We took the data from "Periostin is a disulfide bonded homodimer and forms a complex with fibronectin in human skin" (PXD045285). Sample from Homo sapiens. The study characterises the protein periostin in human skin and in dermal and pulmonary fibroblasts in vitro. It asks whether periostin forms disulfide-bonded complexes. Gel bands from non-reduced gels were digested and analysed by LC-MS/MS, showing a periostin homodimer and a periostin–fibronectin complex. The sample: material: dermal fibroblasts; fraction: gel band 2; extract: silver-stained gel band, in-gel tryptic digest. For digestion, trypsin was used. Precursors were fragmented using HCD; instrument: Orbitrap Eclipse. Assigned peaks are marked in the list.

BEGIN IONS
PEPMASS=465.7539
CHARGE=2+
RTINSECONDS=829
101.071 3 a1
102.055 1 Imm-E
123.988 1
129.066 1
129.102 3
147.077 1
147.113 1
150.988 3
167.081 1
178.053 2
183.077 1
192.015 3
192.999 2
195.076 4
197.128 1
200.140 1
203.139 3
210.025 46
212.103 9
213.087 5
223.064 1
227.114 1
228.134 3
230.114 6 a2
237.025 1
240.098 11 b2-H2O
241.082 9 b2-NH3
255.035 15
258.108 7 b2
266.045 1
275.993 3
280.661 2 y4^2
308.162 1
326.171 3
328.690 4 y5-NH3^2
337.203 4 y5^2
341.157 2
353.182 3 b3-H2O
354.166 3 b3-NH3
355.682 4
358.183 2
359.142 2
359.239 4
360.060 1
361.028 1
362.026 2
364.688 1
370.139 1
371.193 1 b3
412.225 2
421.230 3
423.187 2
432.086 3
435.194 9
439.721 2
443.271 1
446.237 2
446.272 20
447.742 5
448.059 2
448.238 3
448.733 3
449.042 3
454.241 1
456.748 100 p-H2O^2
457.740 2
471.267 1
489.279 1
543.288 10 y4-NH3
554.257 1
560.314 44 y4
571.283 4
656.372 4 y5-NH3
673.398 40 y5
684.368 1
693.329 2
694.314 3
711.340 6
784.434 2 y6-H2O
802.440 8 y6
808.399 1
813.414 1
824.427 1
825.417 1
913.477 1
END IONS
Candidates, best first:
1. QELEKQR: 65%
Measured neutral mass: 929.493 Da